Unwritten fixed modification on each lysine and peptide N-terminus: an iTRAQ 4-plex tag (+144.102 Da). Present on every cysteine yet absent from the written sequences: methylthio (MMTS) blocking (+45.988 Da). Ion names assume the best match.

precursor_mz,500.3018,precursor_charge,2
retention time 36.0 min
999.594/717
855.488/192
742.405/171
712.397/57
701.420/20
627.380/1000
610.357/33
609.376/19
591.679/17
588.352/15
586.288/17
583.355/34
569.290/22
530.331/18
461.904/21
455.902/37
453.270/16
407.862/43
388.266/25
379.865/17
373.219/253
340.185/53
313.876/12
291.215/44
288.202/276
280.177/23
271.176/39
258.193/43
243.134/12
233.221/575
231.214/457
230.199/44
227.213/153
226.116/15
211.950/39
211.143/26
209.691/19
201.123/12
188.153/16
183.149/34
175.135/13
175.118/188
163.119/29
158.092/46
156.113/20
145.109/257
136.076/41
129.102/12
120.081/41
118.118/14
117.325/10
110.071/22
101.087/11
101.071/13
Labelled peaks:
145.109 intact tag
158.092 y1-NH3
175.118 y1
183.149 internal-PI-CO
211.143 internal-PI
230.199 a1
243.134 internal-IE
258.193 b1
271.176 y2-NH3
288.202 y2
340.185 internal-PIE
373.219 b2
453.270 internal-PIEL
530.331 y4
583.355 b4
610.357 y5-NH3
627.380 y5
712.397 b5
742.405 y6
999.594 p
ID: IDPIELR
Est. probability: 0.50
Other candidates: LDPLELR 0.50
Leucine and isoleucine cannot be told apart here.
Neutral mass: 998.589 Da

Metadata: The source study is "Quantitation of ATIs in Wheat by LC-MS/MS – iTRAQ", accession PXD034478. Organisms in this study: Triticum aestivum and Triticum turgidum subsp. durum. Recorded for this sample: material: wholemeal flour (grain); extract: total extractable protein (50% 1-propanol, Tris-HCl, DTT), tryptic peptides; itraq mix: control cultivar (114, 116) and ATI-silenced line (115, 117). Digestion: trypsin. The spectra were recorded on Q Exactive HF.